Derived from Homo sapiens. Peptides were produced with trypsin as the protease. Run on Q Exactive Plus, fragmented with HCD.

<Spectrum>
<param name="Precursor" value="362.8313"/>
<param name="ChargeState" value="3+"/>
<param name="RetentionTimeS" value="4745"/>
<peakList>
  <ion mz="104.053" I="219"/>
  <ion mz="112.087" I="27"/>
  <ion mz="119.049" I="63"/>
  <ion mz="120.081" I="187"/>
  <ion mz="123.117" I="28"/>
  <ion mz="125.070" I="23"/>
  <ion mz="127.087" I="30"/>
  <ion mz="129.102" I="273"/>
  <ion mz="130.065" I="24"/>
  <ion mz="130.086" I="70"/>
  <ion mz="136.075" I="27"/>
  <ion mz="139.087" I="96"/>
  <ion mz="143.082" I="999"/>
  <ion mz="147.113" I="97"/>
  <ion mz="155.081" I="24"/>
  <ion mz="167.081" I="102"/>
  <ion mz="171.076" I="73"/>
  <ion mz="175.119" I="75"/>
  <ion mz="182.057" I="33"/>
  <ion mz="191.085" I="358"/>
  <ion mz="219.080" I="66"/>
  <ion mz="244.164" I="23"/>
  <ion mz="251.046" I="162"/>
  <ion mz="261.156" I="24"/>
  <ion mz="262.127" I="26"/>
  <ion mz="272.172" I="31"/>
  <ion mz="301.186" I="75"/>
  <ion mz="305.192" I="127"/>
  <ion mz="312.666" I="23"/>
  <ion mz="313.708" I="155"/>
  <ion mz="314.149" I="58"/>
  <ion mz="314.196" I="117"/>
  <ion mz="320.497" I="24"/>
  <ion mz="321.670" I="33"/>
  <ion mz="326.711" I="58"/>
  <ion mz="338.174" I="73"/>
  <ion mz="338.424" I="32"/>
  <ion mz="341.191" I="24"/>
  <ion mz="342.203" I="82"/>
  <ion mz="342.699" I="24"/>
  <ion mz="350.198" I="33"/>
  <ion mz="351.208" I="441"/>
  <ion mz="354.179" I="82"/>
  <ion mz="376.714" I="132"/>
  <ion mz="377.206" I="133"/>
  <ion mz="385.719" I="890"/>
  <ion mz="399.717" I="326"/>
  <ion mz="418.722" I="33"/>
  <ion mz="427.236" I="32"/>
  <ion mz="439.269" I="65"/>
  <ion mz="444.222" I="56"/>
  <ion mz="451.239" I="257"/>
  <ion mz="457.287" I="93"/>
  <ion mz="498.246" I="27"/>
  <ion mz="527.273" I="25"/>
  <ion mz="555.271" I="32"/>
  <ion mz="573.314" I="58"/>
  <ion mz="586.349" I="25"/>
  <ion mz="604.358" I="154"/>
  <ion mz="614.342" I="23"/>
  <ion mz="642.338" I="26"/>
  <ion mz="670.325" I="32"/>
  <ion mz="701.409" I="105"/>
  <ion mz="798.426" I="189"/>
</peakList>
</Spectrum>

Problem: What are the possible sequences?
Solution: SMS(ph)PFRGPK, 99%

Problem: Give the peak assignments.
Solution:
104.05  immonium M
112.09  immonium R-NH3
120.08  immonium F
127.09  internal GP-CO
129.10  y1-H2O
130.09  y1-NH3
147.11  y1
155.08  internal GP
191.09  a2
219.08  b2
244.16  y2
301.19  y3
342.70  y6-NH3 2+
351.21  y6 2+
385.72  y7-H3PO4 2+
451.24  y8-H3PO4 2+
457.29  y4
604.36  y5
701.41  y6

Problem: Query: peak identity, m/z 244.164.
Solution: At m/z 244.164: y2, corresponding to the last 2 residues (PK), charge 1+.